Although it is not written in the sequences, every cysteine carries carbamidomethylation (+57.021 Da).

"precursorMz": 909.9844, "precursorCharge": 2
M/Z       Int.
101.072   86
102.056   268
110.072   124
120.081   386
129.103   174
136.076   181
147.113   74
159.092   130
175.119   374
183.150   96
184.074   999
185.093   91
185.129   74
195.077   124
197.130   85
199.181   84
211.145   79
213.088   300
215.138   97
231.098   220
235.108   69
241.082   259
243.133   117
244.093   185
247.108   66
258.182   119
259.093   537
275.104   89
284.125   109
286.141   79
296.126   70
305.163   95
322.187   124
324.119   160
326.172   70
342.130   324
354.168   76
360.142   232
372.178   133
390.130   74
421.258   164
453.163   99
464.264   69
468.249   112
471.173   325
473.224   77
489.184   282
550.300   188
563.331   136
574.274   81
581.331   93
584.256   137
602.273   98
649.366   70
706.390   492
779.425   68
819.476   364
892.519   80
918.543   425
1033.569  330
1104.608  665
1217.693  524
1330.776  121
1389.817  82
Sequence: ETEEIIADVLGVEVFR
Estimated confidence: 0.90
PTMs: none; Formula: C81H131N19O28; Theoretical neutral mass: 1817.9411 Da; Protein: Eukaryotic translation initiation factor 6 (tif-6, Q7S2W6); Residues: 124-139; Organism: Neurospora crassa
Ion assignments: 102.056: a1, 120.081: imm(F), 175.119: y1, 185.129: int. IA, 213.088: b2-H2O, 215.138: int. EI-CO, 231.098: b2, 241.082: int. EE-H2O, 243.133: int. EI, 259.093: int. EE, 286.141: int. ADV, 305.163: y2-NH3, 322.187: y2, 342.130: b3-H2O, 354.168: int. EEI-H2O, 360.142: b3, 372.178: int. EEI, 421.258: y3, 471.173: b4-H2O, 473.224: int. TEEI, 489.184: b4, 550.300: y4, 574.274: a5, 584.256: b5-H2O, 602.273: b5, 649.366: y5, 706.390: y6, 819.476: y7, 918.543: y8, 1033.569: y9, 1104.608: y10, 1217.693: y11, 1330.776: y12

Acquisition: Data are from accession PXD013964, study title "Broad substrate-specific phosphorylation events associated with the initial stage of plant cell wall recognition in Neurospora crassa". The sample was sourced from Neurospora crassa. Sample details: strain: FGSC 2489; genotype: wild type; medium: Vogel's salts, pre-grown on 2% sucrose; treatment: cellobiose; dose: 0.5%; time: 2 minute. The proteins were cleaved with trypsin. MS instrument: Q Exactive.